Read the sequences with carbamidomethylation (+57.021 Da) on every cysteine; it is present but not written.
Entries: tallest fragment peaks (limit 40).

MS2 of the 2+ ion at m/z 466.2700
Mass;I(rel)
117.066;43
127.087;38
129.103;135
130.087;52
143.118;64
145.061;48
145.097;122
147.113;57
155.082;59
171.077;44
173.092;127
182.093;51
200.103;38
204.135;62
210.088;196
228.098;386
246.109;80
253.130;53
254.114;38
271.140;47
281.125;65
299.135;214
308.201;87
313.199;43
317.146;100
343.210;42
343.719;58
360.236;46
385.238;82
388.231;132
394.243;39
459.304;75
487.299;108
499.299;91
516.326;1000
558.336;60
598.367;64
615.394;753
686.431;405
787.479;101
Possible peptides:
#1 GSTAVGVRGK 99%
Modified residues: none | Monoisotopic mass: 930.5247 Da | Precursor error: +0.8 ppm | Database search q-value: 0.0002 | Source protein: Proteasome subunit alpha type-7 (Psma7, Q9Z2U0) | Organism: Mus musculus | Measured neutral mass: 930.525 Da | Order not shown by the fragments: G1-S2
Ions assigned:
  147.113 y1
  204.135 y2
  360.236 y3
  459.304 y4
  516.326 y5
  615.394 y6
  308.201 y6^2
  686.431 y7
  343.719 y7^2
  787.479 y8
  394.243 y8^2
  145.061 b2
  246.109 b3
  317.146 b4
  129.103 y1-H2O
  130.087 y1-NH3
  343.210 y3-NH3
  499.299 y5-NH3
  598.367 y6-NH3
  385.238 y8-H2O^2
  228.098 b3-H2O
  299.135 b4-H2O
  117.066 a2
  145.097 int(TA-CO)
  155.082 int(TA-H2O)
  173.092 int(TA)
  313.199 int(GVR)

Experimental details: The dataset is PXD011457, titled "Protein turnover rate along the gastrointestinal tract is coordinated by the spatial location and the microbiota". The origin of the sample is Mus musculus. Recorded for this sample: treatment: germ-free. The digesting enzyme was trypsin. Which fragmentation method? HCD.